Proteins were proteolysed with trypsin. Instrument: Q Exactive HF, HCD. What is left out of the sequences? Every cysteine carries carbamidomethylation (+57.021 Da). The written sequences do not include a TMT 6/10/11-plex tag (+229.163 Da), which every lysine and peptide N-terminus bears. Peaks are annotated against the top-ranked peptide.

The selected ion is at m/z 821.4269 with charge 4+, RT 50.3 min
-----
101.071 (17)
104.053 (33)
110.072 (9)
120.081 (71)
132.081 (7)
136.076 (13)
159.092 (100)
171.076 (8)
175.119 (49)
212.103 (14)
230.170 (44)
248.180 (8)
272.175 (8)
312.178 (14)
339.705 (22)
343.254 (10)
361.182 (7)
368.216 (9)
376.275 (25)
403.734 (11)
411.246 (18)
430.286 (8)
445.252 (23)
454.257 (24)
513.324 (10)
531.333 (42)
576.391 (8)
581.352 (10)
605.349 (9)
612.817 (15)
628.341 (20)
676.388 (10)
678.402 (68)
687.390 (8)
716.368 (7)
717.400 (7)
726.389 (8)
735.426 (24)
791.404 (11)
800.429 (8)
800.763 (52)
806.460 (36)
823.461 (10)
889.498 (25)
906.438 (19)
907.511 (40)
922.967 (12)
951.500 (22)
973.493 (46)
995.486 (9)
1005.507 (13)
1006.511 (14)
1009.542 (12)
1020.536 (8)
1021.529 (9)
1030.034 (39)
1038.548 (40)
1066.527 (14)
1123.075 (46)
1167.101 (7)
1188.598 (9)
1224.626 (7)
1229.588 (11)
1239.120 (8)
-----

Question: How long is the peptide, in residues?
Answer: A total of 24 residues.

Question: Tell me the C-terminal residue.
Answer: R, arginine.

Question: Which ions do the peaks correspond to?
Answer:
175.119 y1 +R
312.178 y2 +H
411.246 y3 +V
581.352 y5 +GI
339.705 y6(2+) +P
735.426 y7 +G
368.216 y7(2+)
951.500 y9 +ES
1066.527 y10 +D
1229.588 y11 +Y
922.967 y14(2+) +KEE
973.493 y15(2+) +T
1030.034 y16(2+) +I
1123.075 y17(2+) +W
1188.598 y18(2+) +M
1239.120 y19(2+) +T
343.254 b1 +L
430.286 b2 +S
531.333 b3 +T
678.402 b4 +F
806.460 b5 +Q
907.511 b6 +T
1038.548 b7 +M
1224.626 b8 +W
513.324 b3-H2O
889.498 b6-H2O
1020.536 b7-H2O
1021.529 b7-NH3
212.103 GPG internal
717.400 TKEE internal
101.071 imm(Q)
104.053 imm(M)
110.072 imm(H)
120.081 imm(F)
136.076 imm(Y)
159.092 imm(W)
230.170 cleaved tag

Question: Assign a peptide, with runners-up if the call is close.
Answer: LSTFQTMWITKEEYDESGPGIVHR
Assignment confidence: 99%

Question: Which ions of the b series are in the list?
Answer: b1, b2, b3, b4, b5, b6, b7 and b8.

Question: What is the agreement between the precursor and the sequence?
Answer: Error in ppm: -0.3 (calculated m/z 821.4272).

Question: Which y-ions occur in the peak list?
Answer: y1, y2, y3, y5, y6, y7, y9, y10, y11, y14, y15, y16, y17, y18 and y19.

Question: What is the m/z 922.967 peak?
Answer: m/z 922.967 corresponds to y14(2+), i.e. the last 14 residues (KEEYDESGPGIVHR), charge 2+.